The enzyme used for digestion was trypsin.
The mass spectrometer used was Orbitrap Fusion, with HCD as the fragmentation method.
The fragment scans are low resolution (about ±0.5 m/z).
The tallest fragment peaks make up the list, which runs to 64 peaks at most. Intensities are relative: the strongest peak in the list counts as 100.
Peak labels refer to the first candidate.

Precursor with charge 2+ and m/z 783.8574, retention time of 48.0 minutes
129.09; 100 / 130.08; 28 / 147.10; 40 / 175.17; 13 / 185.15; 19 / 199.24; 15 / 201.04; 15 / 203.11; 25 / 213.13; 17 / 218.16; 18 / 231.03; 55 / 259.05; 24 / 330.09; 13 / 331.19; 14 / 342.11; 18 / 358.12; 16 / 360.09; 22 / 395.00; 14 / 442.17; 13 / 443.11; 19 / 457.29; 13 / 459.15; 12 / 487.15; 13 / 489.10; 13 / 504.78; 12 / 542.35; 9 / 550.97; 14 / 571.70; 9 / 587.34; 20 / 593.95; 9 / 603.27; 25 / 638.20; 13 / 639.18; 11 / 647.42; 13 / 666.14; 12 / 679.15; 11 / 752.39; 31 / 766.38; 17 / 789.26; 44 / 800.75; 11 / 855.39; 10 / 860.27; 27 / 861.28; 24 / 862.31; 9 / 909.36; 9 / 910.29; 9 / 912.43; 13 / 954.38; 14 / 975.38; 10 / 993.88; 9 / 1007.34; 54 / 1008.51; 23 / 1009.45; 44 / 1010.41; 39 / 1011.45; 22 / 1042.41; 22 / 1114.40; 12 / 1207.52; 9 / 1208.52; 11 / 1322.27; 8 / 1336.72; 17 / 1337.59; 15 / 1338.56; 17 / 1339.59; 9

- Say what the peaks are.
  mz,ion
147.10,y1
603.27,y5
789.26,y6
860.27,y7
1007.34,y8
1207.52,y10
1336.72,y11
231.03,b2
360.09,b3
129.09,y1-H2O
358.12,y3-NH3
213.13,b2-H2O
342.11,b3-H2O
203.11,a2
489.10,b4 or y4
1008.51,y8 M+1
1337.59,y11 M+1

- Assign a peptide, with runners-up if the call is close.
  TEEEAFAWNNEVK (confident)

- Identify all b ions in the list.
  b2 and b3.

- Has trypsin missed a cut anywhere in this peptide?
  None present.

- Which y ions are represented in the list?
  y1, y5, y6, y7, y8, y10 and y11.